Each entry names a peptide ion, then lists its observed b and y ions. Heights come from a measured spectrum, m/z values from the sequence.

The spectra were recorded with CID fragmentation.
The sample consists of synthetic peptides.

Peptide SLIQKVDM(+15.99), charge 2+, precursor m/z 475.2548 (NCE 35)
166.053 3 y1
201.123 35 b2
281.080 9 y2
314.207 17 b3
375.197 100 y6(2+)
380.149 4 y3
431.739 4 y7(2+)
442.266 7 b4
508.244 18 y4
570.361 3 b5
636.302 58 y5
669.429 10 b6
749.386 75 y6
784.456 6 b7

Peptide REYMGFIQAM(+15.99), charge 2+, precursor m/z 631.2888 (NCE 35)
237.090 36 y2
286.151 3 b2
365.149 34 y3
449.214 18 b3
478.233 44 y4
513.247 7 b8(2+)
548.766 29 b9(2+)
580.255 25 b4
637.276 4 b5
682.323 17 y6
784.345 62 b6
813.363 10 y7
897.429 100 b7
976.427 3 y8
1025.487 74 b8
1096.524 47 b9

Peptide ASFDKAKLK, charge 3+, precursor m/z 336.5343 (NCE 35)
130.602 13 y2(2+)
147.113 2 y1
159.076 21 b2
230.168 2 y4(2+)
260.197 3 y2
294.216 10 y5(2+)
310.656 2 b6(2+)
351.729 7 y6(2+)
374.703 1 b7(2+)
421.172 5 b4
425.263 100 y7(2+)
431.245 3 b8(2+)
459.329 31 y4
468.779 70 y8(2+)

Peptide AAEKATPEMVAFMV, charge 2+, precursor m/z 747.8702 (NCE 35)
249.127 7 y2
396.195 5 y3
400.219 2 b4
467.232 8 y4
471.256 3 b5
514.758 6 b10(2+)
550.276 37 b11(2+)
566.301 5 y5
572.304 36 b6
612.312 4 y11(2+)
623.810 100 b12(2+)
669.357 2 b7
676.833 3 y12(2+)
689.331 80 b13(2+)
697.341 6 y6
712.352 5 y13(2+)
798.399 4 b8
923.437 29 y8
929.440 7 b9
1024.484 2 y9
1028.508 29 b10
1095.521 1 y10
1099.545 22 b11
1246.614 24 b12

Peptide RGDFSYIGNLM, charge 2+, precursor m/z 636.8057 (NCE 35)
263.142 5 y2
420.206 1 b7(2+)
434.207 7 y4
476.225 2 b4
505.738 10 b9(2+)
547.291 9 y5
562.280 100 b10(2+)
710.354 2 y6
726.321 12 b6
797.386 1 y7
839.405 23 b7
896.426 3 b8
1010.469 15 b9
1123.553 7 b10

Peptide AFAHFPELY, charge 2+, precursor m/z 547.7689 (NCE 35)
182.081 30 y1
219.113 2 b2
295.165 15 y2
400.690 2 b7(2+)
427.209 3 b4
457.232 65 b8(2+)
512.250 1 y8(2+)
521.261 6 y4
574.277 9 b5
668.329 3 y5
671.330 2 b6
800.373 31 b7
805.388 1 y6
876.425 6 y7
913.457 100 b8

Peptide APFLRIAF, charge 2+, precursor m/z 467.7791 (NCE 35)
166.086 18 y1
169.097 7 b2
237.123 6 y2
316.166 7 b3
350.207 9 y3
383.734 33 y6(2+)
385.240 49 b7(2+)
429.250 5 b4
432.261 100 y7(2+)
506.309 15 y4
585.351 7 b5
619.393 19 y5
698.435 12 b6
766.461 45 y6
769.472 30 b7
863.514 2 y7

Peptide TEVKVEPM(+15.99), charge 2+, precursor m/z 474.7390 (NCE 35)
166.053 6 y1
231.098 54 b2
263.106 57 y2
330.166 9 b3
359.694 2 y6(2+)
392.149 5 y3
424.215 2 y7(2+)
458.261 4 b4
491.217 2 y4
557.329 5 b5
619.312 22 y5
686.372 57 b6
718.380 100 y6
783.425 4 b7
847.423 2 y7